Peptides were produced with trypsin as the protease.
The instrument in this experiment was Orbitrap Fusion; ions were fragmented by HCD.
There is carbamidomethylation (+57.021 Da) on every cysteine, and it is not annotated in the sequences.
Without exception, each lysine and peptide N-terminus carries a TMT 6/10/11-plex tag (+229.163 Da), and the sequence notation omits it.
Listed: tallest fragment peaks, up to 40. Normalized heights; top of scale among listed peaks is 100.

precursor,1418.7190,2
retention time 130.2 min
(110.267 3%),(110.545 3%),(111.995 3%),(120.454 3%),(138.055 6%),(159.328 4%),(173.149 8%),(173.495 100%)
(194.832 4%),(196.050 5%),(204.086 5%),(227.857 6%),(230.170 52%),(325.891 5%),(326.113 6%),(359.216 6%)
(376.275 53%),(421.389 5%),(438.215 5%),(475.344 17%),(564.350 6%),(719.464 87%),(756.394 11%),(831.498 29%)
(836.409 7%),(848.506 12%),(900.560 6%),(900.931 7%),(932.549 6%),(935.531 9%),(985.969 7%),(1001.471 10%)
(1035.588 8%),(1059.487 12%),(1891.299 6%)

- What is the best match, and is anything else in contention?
  EKDTMATFECETSEPFVK (confidence 0.99)

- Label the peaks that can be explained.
  y4 at 719.464, y1 at 376.275, whole tag at 230.170, b3 at 831.498, y2 at 475.344, b14 2+ at 1059.487, y5 at 848.506, b9 2+ at 756.394, y6 at 935.531, b13-H2O 2+ at 985.969, b10 2+ at 836.409, b11 2+ at 900.931, b4 at 932.549, b1 at 359.216

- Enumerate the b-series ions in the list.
  b1, b3, b4, b9, b10, b11 and b14.

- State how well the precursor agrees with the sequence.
  m/z calculated: 1418.7212. Resulting error: -1.6 ppm.